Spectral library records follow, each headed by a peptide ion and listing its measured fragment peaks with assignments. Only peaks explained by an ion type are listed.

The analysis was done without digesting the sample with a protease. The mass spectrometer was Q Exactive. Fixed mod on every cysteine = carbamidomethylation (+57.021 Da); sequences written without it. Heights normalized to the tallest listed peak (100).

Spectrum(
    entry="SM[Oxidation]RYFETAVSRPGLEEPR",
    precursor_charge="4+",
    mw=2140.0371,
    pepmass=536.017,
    productMz=[155.082,171.077,175.119,227.102,255.145,272.172,391.176,520.778,554.239,570.313,605.831,637.309,656.356,701.311,711.868,720.877,766.354,797.415,830.351],
    intensity=[20,5,18,11,12,100,11,45,18,82,83,5,58,25,9,12,18,39,16],
    ann=["internal PG","b2-CH4SO","y1","internal EP","y2-NH3","y2","b3","y9++","b4","y10++","y11++","b5-CH4SO","y12++","b5","y13-H2O++","y13++","b6-CH4SO","y7","b6"]
)
Estimated probability: 99%

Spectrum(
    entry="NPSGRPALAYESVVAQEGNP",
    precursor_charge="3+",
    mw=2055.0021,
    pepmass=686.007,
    productMz=[184.109,195.077,200.103,212.103,213.087,230.114,254.162,258.109,269.125,299.172,301.114,578.792,613.301,622.308,662.837,671.844,680.346,793.435,864.467,1027.527,1156.572,1225.597,1243.603,1342.675,1441.747],
    intensity=[11,24,43,13,41,11,20,12,22,15,12,52,100,71,68,16,16,46,99,40,45,62,39,69,47],
    ann=["a2","b2-NH3","internal AQ","b2","y2-NH3","y2","internal RP","internal QE","y3-H2O","internal VAQ","internal EGN","b11++","b12-H2O++","b12++","b13-H2O++","b13++","b7","b8","b9","b10","b11","b12-H2O","b12","b13","b14"]
)
Estimated probability: 99%

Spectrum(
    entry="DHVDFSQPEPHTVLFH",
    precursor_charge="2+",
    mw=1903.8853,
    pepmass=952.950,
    productMz=[156.077,225.098,235.083,235.119,253.093,285.134,303.146,318.157,334.150,336.167,352.162,416.229,435.235,449.179,467.190,548.320,586.262,614.257,616.348,645.281,683.279,695.389,701.290,736.332,811.339,829.348,850.457,1055.444,1076.554,1187.591,1291.654,1438.715,1553.743,1602.757,1635.792,1749.826],
    intensity=[31,8,8,7,100,2,19,2,10,3,37,9,3,4,36,7,9,19,3,3,9,8,8,3,13,13,21,12,32,6,3,9,12,3,3,3],
    ann=["y1","a2","b2-H2O","internal PH","b2","y2-H2O","y2","internal PHT-H2O","b3-H2O","internal PHT","b3","y3","internal PHTV","b4-H2O","b4","internal PHTVL","a5","b5","y5","b11++","b6-H2O","internal PHTVLF","b6","b13-H2O++","b7-H2O","b7","y7","b9","y9","y10-NH3","y11","y12","y13","b14","y14-NH3","b15"]
)
Estimated probability: 99%

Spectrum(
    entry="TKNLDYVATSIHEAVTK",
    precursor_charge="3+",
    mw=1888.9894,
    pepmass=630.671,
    productMz=[147.113,200.140,212.139,228.134,230.150,248.161,251.103,267.109,279.098,342.688,343.161,344.194,378.166,392.182,418.267,437.216,442.745,493.270,506.225,528.789,547.309,572.305,578.323,684.369,717.364,735.367,797.451,830.931,866.467,884.485,985.533,1038.561,1056.570,1155.642,1318.700,1433.732],
    intensity=[14,39,18,48,55,25,15,11,22,18,36,26,14,14,26,15,9,16,20,13,33,22,11,71,14,28,25,13,35,44,53,10,100,28,14,18],
    ann=["y1","internal NL-CO","b2-H2O","internal NL","b2","y2","internal DY-CO","internal HE","internal DY","y6++","internal NLD","b3","internal DYV","internal LDY","y4","internal HEAV","y8++","y9++","internal NLDY","y10++","y5","b5","y11++","y6","y13++","b6","y7","y15++","y8-H2O","y8","y9","y10-H2O","y10","y11","y12","y13"]
)
Estimated probability: 99%